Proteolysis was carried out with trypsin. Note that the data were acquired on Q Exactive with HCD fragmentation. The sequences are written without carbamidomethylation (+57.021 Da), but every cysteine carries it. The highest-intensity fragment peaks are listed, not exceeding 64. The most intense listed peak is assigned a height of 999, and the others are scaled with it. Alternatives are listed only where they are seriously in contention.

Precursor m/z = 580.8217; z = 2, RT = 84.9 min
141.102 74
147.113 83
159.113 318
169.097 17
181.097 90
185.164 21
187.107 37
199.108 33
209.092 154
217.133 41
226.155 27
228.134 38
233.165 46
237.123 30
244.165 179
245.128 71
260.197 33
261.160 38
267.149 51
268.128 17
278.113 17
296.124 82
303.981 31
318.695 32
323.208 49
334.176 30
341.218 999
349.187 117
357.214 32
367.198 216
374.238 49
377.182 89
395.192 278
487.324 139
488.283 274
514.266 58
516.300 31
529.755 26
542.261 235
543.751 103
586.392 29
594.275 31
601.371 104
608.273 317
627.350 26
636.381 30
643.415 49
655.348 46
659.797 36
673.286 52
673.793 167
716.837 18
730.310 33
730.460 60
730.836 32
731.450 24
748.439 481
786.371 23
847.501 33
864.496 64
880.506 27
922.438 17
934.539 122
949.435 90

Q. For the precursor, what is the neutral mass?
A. Neutral mass = 2 × (m/z − 1.00728) = 1159.629 Da.

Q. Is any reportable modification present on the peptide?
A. No, there is none to report.

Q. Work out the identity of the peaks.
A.
341.218 y_3
748.439 y_6
159.113 internal SV-CO
395.192 b_4-H2O
488.283 y_4
542.261 b_5-H2O
244.165 y_2
209.092 b_2-H2O
934.539 y_8
601.371 y_5
147.113 y_1
296.124 b_3-H2O
245.128 internal FP
323.208 y_3-H2O
655.348 b_6-H2O
233.165 internal FI-CO
217.133 internal FP-CO
261.160 internal FI
187.107 internal SV
199.108 a_2
847.501 y_7
516.300 y_9++
334.176 internal SVF
226.155 y_2-H2O
169.097 internal SV-H2O

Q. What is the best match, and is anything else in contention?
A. EPSVFIFPPK
ID confidence: high

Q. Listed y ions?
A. y1, y2, y3, y4, y5, y6, y7, y8 and y9.

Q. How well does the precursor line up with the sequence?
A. The error is +0.9 ppm, given a calculated m/z of 580.8211.